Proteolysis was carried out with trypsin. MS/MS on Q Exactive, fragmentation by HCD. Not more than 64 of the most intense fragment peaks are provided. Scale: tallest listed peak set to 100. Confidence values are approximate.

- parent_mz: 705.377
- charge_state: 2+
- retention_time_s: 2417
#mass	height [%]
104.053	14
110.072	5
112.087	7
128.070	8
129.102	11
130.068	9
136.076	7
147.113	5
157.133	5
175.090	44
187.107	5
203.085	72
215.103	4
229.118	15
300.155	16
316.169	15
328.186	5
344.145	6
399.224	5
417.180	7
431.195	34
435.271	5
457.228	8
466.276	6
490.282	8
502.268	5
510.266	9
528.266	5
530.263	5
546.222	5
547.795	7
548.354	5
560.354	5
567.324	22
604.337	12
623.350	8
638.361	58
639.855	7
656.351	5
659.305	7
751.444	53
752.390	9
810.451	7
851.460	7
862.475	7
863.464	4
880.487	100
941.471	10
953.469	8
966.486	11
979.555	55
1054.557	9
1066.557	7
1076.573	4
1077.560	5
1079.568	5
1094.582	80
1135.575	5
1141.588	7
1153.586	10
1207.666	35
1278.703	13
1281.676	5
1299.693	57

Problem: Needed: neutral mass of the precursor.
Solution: Multiplying (m/z − 1.00728) by 2 gives a neutral mass of 1408.739 Da.

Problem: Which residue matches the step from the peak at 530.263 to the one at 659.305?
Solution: The observed gap, 129.042, agrees with the residue mass of glutamate (E), 129.043.

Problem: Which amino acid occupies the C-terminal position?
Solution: Lysine, K.

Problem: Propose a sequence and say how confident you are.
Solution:
1. MALDVEIATYRK	99%

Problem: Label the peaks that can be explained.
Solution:
* 880.487 = y7+
* 1094.582 = y9+
* 203.085 = b2+
* 638.361 = y5+
* 979.555 = y8+
* 751.444 = y6+
* 175.090 = a2+
* 1207.666 = y10+
* 431.195 = b4+
* 567.324 = y4+
* 300.155 = ALD internal
* 316.169 = b3+
* 229.118 = LD internal
* 104.053 = imm M
* 1278.703 = y11+
* 604.337 = y10++
* 129.102 = y1-H2O+
* 490.282 = y8++
* 457.228 = LDVE internal
* 862.475 = y7-H2O+
* 639.855 = y11++
* 136.076 = imm Y
* 547.795 = y9++
* 112.087 = imm R-NH3
* 659.305 = b6+
* 344.145 = DVE internal
* 466.276 = y3+
* 328.186 = LDV internal
* 502.268 = a5+
* 147.113 = y1+
* 187.107 = DV-CO internal
* 530.263 = b5+
* 1077.560 = y9-NH3+
* 399.224 = ALDV internal
* 215.103 = DV internal
* 863.464 = y7-NH3+
* 1076.573 = y9-H2O+

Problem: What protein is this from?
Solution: Desmin (DES, P17661), residues 396 to 407.

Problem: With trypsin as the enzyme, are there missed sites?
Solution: After R11; 1 in total.

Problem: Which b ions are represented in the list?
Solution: b2, b3, b4, b5 and b6.